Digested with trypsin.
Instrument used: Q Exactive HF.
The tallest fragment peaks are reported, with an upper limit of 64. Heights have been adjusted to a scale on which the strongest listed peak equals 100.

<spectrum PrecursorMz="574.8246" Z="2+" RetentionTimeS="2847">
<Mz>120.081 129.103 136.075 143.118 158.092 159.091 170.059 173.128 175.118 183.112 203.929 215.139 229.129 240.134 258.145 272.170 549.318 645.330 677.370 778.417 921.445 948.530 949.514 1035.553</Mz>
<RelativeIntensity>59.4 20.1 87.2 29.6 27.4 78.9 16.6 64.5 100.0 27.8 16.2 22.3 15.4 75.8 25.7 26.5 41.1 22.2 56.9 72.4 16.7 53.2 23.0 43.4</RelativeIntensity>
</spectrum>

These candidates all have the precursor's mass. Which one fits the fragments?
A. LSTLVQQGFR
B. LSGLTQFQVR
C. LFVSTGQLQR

LSGLTQFQVR (B). b and y ions matched in the spectrum: 3 for A, 7 for B and 2 for C.

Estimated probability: 99%
Fragment ions: y1 (175.12); b3-H2O (240.13); y6 (778.42); a2 (173.13); immonium F (120.08); y5 (677.37); y8 (948.53); y9 (1035.55); y4 (549.32); b2-H2O (183.11); y1-NH3 (158.09); b3 (258.15); int. LT (215.14)